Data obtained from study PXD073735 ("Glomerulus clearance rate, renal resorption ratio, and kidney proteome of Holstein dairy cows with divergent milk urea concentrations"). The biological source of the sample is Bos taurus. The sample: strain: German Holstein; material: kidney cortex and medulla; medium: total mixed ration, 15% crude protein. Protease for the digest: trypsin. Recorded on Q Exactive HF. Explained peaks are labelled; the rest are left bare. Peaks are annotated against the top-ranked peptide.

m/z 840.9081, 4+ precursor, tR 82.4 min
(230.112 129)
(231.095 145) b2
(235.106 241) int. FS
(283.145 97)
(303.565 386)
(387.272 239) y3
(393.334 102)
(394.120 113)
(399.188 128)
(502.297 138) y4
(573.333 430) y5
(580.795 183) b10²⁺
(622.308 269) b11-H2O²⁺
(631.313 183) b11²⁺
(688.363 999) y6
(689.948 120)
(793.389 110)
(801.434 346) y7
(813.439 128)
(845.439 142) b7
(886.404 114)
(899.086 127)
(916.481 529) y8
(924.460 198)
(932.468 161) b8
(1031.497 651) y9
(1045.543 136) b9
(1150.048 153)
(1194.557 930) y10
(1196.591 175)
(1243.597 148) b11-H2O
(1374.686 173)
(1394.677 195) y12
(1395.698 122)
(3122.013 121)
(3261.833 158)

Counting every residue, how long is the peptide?
The peptide is 30 residues long.

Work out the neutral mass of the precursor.
Applying (m/z − 1.00728) × 4 yields 3359.603 Da.

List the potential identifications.
TEEKPIFSLDTISSAESMSIYDDIDADVLR, firm

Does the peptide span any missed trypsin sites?
No.